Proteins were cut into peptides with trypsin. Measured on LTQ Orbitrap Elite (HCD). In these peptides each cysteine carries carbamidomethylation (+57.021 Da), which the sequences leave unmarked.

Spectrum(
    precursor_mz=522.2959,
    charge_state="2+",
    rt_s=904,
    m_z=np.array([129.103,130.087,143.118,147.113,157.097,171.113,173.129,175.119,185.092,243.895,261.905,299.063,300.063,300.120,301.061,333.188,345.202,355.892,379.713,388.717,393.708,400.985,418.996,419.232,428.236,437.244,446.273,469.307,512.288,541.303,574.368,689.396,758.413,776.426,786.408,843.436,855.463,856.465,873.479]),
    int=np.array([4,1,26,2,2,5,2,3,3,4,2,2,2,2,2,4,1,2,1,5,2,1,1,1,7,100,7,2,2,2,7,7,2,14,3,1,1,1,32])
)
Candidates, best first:
* GIPSDKISAR: 0.99
Mods: none
Calculated mass: 1042.5771 Da
Share of listed intensity explained: 87%
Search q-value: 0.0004
Matched peaks: y1 = 175.119; y3 = 333.188; y4 = 446.273; y5 = 574.368; y6 = 689.396; y6(2+) = 345.202; y7 = 776.426; y7(2+) = 388.717; y8 = 873.479; y8(2+) = 437.244; b2 = 171.113; y7-H2O = 758.413; y7-H2O(2+) = 379.713; y8-H2O = 855.463; y8-H2O(2+) = 428.236; a2 = 143.118; PS-CO internal = 157.097; PS internal = 185.092; PSD internal = 300.120; PSDKI internal = 541.303; y8-H2O M+1 = 856.465